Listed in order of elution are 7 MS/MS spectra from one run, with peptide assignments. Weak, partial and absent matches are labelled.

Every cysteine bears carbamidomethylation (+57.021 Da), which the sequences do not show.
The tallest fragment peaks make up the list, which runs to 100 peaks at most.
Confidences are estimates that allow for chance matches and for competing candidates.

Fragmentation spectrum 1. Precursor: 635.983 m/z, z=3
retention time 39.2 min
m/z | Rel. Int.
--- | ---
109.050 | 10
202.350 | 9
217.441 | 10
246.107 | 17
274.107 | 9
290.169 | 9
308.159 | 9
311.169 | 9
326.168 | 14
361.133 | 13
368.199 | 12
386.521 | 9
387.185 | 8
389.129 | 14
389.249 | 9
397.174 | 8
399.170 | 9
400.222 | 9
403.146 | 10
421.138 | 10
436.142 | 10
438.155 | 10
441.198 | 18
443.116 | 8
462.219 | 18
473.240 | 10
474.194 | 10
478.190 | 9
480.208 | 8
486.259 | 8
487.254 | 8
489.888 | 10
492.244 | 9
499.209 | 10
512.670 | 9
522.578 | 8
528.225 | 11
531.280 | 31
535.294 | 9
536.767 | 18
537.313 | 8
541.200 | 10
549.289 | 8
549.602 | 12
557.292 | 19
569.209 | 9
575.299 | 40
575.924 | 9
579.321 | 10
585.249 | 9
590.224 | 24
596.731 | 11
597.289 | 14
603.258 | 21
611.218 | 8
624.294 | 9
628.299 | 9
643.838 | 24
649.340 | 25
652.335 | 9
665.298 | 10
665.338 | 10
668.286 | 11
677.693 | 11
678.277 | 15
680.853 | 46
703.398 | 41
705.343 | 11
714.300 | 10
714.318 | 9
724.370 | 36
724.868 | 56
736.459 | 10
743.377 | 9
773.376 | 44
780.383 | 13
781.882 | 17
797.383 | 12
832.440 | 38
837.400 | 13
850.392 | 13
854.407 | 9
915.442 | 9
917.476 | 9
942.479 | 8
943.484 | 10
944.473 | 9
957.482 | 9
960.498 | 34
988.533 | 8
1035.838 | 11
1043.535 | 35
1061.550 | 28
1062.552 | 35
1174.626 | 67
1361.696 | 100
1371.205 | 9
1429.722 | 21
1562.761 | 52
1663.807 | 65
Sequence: ELTDSGELTQEKLDEAK
Match confidence: 99%
Not ruled out: none close
Labelled peaks:
m/z 326.168: b3-H2O
m/z 361.133: internal TDSG
m/z 387.185: internal SGEL
m/z 389.129: internal DSGE
m/z 441.198: b4-H2O
m/z 462.219: y4
m/z 486.259: internal EKLD
m/z 487.254: internal TQEK
m/z 528.225: b5-H2O
m/z 531.280: y9 2+
m/z 557.292: y5-H2O
m/z 575.299: y5
m/z 585.249: b6-H2O
m/z 603.258: b6
m/z 643.838: y11-NH3 2+
m/z 652.335: y11 2+
m/z 680.853: y12 2+
m/z 703.398: y6
m/z 714.300: b7-H2O
m/z 724.370: y13 2+
m/z 724.868: y13 2+ M+1
m/z 773.376: y14-NH3 2+
m/z 780.383: b14 2+
m/z 781.882: y14 2+
m/z 832.440: y7
m/z 942.479: y8-H2O
m/z 943.484: y8-NH3
m/z 960.498: y8
m/z 1043.535: y9-H2O
m/z 1061.550: y9
m/z 1062.552: y9 M+1
m/z 1174.626: y10
m/z 1429.722: y13-H2O
m/z 1562.761: y14
m/z 1663.807: y15

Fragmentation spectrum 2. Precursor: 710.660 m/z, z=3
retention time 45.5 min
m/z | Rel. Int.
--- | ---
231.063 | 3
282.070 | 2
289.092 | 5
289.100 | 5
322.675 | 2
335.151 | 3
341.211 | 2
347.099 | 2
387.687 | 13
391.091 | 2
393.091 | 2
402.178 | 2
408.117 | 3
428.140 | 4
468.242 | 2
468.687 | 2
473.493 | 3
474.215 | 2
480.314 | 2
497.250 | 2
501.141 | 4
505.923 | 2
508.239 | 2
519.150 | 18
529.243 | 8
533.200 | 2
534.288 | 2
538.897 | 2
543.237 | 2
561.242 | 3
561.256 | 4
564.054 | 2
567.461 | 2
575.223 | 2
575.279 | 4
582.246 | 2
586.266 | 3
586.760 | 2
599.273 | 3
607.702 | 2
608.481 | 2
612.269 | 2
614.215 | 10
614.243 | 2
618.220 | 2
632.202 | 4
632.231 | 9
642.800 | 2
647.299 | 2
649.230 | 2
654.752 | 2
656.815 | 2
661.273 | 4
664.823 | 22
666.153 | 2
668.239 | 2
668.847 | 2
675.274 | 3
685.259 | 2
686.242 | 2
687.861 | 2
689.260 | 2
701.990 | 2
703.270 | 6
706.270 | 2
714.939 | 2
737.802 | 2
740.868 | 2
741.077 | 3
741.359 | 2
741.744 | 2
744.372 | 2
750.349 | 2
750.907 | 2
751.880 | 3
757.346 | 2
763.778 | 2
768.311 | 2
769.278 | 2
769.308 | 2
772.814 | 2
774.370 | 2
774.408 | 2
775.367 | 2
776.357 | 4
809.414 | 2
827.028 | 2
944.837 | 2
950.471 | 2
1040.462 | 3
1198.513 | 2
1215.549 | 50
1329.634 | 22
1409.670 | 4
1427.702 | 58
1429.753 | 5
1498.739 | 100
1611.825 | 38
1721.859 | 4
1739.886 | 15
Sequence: DDCQLAVIGTPADGRPECR
Match confidence: 99%
Not ruled out: none close
Labelled peaks:
m/z 231.063: b2
m/z 335.151: y2
m/z 387.687: y6 2+
m/z 391.091: b3
m/z 402.178: internal CQL
m/z 497.250: internal PADGR
m/z 501.141: b4-H2O
m/z 519.150: b4
m/z 529.243: y9 2+
m/z 543.237: y4-H2O
m/z 561.242: y4
m/z 599.273: y11-H2O 2+
m/z 632.231: b5
m/z 664.823: y12 2+
m/z 675.274: a6
m/z 685.259: b6-H2O
m/z 686.242: b6-NH3
m/z 703.270: b6
m/z 740.868: y14-H2O 2+
m/z 741.359: y14-NH3 2+
m/z 757.346: y6-NH3
m/z 774.370: y6
m/z 776.357: b15-H2O 2+
m/z 950.471: y17 2+
m/z 1040.462: y9-NH3
m/z 1198.513: y11-NH3
m/z 1215.549: y11
m/z 1427.702: y13
m/z 1498.739: y14
m/z 1611.825: y15
m/z 1721.859: y16-H2O
m/z 1739.886: y16

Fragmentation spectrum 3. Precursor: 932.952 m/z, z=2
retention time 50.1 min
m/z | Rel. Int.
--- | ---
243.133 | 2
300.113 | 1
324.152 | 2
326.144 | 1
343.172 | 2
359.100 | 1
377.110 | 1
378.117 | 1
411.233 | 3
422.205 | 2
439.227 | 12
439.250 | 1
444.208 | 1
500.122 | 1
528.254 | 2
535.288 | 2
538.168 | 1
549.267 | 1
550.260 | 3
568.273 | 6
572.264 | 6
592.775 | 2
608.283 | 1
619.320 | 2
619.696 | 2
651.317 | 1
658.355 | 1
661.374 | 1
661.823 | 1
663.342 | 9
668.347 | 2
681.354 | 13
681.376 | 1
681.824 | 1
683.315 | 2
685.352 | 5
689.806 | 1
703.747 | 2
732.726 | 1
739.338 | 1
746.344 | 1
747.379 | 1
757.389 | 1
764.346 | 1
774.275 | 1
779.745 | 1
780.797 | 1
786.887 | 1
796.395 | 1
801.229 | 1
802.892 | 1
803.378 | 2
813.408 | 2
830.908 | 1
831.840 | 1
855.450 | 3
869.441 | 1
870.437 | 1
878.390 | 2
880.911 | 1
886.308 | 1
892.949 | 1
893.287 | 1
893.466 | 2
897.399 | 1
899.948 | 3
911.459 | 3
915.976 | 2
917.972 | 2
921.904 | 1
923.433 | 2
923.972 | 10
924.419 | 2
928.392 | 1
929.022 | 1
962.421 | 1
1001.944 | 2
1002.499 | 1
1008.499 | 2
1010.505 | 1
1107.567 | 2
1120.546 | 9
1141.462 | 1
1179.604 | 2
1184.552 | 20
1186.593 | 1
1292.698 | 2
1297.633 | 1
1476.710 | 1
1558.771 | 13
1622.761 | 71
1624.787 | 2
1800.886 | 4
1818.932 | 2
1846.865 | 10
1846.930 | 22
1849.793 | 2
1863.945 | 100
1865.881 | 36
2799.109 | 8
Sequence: EIPNNIPM(+15.99)NYQIQM(+15.99)K
Match confidence: 90%
Not ruled out: none close
Labelled peaks:
m/z 243.133: b2
m/z 326.144: internal PNN
m/z 422.205: y3
m/z 439.227: internal IPNN
m/z 535.288: y4
m/z 550.260: b5-H2O
m/z 568.273: b5
m/z 592.775: y9 2+
m/z 663.342: y5
m/z 681.354: b6
m/z 683.315: internal PNNIPM(+15.99)
m/z 803.378: y13-NH3 2+
m/z 923.433: y7-NH3
m/z 1120.546: y9-CH4SO
m/z 1184.552: y9
m/z 1297.633: y10
m/z 1558.771: y13-CH4SO
m/z 1622.761: y13

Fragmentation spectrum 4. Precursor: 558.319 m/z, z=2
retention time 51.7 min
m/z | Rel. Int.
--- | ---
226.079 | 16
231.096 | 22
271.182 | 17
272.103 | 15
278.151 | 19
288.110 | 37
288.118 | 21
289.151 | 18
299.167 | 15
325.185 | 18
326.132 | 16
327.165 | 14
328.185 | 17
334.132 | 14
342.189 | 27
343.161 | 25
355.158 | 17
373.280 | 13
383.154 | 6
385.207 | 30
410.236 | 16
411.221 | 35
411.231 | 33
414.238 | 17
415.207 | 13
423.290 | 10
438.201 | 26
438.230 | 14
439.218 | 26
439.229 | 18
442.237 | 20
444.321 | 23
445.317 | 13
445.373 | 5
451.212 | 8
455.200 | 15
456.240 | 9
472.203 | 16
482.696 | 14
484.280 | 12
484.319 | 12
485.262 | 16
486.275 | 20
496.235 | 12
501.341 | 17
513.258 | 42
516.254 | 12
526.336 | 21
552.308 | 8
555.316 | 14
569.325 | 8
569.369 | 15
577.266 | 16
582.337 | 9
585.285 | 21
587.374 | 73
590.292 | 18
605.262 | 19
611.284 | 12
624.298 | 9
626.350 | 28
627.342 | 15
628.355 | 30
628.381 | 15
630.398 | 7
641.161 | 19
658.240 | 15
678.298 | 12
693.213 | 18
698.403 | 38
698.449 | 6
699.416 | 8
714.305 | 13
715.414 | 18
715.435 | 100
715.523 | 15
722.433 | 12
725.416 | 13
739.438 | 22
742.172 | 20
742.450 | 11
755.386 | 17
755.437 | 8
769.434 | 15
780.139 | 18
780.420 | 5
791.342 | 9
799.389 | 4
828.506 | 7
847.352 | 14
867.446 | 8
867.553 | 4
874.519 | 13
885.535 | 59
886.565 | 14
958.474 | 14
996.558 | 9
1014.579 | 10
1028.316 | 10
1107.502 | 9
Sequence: TEGLSPSALLK
Match confidence: 99%
Not ruled out: none close
Labelled peaks:
m/z 231.096: b2
m/z 288.118: b3
m/z 373.280: y3
m/z 444.321: y4
m/z 585.285: b6
m/z 698.403: y7-NH3
m/z 715.435: y7
m/z 828.506: y8
m/z 885.535: y9
m/z 996.558: y10-H2O
m/z 1014.579: y10

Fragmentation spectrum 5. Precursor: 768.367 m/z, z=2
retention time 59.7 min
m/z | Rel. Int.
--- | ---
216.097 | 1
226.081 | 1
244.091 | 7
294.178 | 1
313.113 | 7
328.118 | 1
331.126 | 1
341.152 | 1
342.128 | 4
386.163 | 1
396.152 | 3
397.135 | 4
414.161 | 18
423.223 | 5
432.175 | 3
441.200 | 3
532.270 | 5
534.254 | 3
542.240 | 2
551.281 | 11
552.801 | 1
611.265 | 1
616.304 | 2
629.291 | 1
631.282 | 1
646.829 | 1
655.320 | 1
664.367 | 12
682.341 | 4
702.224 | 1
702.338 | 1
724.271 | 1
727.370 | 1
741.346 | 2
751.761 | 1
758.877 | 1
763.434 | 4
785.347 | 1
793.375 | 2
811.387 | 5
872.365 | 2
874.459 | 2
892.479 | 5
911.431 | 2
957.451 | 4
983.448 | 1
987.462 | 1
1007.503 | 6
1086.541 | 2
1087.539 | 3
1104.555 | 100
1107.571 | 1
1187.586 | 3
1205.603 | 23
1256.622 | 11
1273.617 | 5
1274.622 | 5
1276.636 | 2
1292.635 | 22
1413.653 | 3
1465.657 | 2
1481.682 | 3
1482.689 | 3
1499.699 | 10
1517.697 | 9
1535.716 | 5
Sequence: NESTPDEVIQEFK
Match confidence: 99%
Not ruled out: none close
Labelled peaks:
m/z 216.097: a2
m/z 226.081: b2-H2O
m/z 244.091: b2
m/z 294.178: y2
m/z 313.113: b3-H2O
m/z 331.126: b3
m/z 342.128: internal PDE
m/z 414.161: b4-H2O
m/z 423.223: y3
m/z 432.175: b4
m/z 441.200: internal PDEV
m/z 534.254: y4-NH3
m/z 551.281: y4
m/z 646.829: y11 2+
m/z 664.367: y5
m/z 682.341: internal PDEVIQ
m/z 702.338: y12-H2O 2+
m/z 763.434: y6
m/z 872.365: b8
m/z 874.459: y7-H2O
m/z 892.479: y7
m/z 1007.503: y8
m/z 1086.541: y9-H2O
m/z 1087.539: y9-NH3
m/z 1104.555: y9
m/z 1187.586: y10-H2O
m/z 1205.603: y10
m/z 1274.622: y11-H2O
m/z 1292.635: y11
m/z 1535.716: prec

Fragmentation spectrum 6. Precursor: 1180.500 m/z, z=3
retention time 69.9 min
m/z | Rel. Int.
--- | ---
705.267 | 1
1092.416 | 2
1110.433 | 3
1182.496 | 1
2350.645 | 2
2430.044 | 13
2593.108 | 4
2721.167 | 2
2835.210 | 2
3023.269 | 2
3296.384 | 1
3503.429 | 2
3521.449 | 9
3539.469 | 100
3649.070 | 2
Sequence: ENCLGMNQYPSNNWNDYSCADEKPFVCVK
Match confidence: 60%
Not ruled out: none close
Labelled peaks:
m/z 705.267: b6
m/z 1092.416: b9-H2O
m/z 1110.433: b9
m/z 2430.044: y20
m/z 2593.108: y21
m/z 2721.167: y22
m/z 2835.210: y23
m/z 3023.269: y25
m/z 3296.384: y27
m/z 3539.469: prec

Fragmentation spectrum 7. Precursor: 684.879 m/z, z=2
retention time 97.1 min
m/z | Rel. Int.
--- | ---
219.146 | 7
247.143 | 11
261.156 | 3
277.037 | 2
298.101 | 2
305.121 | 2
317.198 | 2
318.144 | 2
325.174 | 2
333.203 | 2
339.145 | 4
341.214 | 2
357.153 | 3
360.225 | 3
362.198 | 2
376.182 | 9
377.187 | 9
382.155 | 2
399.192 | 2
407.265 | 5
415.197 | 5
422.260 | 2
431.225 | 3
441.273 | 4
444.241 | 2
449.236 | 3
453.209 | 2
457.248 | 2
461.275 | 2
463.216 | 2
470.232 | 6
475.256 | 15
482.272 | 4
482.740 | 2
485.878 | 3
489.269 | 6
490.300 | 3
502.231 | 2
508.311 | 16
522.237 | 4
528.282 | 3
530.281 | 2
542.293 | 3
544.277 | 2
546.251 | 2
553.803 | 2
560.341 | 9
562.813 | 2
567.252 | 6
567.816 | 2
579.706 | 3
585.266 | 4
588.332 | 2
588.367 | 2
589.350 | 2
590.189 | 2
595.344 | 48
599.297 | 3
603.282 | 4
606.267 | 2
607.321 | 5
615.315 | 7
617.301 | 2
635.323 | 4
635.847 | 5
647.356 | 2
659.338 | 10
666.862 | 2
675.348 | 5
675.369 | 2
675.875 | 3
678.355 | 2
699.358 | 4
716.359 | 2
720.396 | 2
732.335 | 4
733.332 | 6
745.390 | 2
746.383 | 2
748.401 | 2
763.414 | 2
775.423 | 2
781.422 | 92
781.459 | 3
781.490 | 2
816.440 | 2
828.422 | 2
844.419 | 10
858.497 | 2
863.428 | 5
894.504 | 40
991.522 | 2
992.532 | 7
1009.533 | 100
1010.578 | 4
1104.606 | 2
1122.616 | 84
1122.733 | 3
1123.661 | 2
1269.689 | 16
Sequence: VFLDLWSTFLK
Match confidence: 99%
Not ruled out: none close
Labelled peaks:
m/z 219.146: a2
m/z 247.143: b2
m/z 360.225: b3
m/z 407.265: y3
m/z 415.197: internal DLW
m/z 449.236: internal STFL
m/z 457.248: b4-H2O
m/z 475.256: b4
m/z 489.269: internal FLDL
m/z 490.300: y4-H2O
m/z 502.231: internal DLWS
m/z 508.311: y4
m/z 522.237: internal WSTF
m/z 528.282: internal LDLW
m/z 560.341: a5
m/z 588.332: b5
m/z 595.344: y5
m/z 675.875: prec-H2O 2+
m/z 763.414: y6-H2O
m/z 781.422: y6
m/z 894.504: y7
m/z 991.522: y8-H2O
m/z 1009.533: y8
m/z 1104.606: y9-H2O
m/z 1122.616: y9
m/z 1269.689: y10

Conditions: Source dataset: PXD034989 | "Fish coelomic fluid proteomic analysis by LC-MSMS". The digest was prepared with trypsin. For these measurements the instrument was timsTOF Pro.